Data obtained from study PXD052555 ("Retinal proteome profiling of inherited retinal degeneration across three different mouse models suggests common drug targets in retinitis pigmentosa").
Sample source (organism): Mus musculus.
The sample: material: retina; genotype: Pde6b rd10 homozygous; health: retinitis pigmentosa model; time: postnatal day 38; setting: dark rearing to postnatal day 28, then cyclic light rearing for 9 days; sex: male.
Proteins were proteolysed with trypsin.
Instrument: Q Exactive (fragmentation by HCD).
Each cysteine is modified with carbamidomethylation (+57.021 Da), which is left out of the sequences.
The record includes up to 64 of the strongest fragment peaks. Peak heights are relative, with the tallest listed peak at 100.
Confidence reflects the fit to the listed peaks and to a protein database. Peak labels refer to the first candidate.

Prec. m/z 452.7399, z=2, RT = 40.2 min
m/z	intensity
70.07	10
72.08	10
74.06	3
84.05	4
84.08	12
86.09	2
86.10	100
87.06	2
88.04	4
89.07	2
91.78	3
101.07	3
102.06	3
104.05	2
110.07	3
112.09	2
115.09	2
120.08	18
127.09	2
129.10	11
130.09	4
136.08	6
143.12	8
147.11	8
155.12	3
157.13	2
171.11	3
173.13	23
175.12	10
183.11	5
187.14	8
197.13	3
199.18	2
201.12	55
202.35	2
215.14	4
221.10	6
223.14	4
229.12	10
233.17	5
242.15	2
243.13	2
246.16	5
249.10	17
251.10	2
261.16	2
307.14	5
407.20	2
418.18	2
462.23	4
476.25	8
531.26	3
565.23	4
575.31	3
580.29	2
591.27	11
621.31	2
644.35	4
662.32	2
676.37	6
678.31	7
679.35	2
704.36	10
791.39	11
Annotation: 74.06: imm(T), 84.05: imm(E-18), 86.10: imm(L/I), 88.04: imm(D), 102.06: imm(E), 112.09: imm(R-17), 173.13: a2, 175.12: y1, 183.11: b2-18, 201.12: b2, 229.12: internal-LD, 246.16: y2, 476.25: y4, 591.27: y5, 704.36: y6, 791.39: y7
ID: LSLDTEAR (confidence 0.99)
Formula: C37H65N11O15
Calculated mass: 903.4662 Da
Precursor mass error: -1.0 ppm
Cleavages seen: 6 of 7
Protein: SAFB-like transcription modulator (Sltm, Q8CH25)
Position in protein: 746-753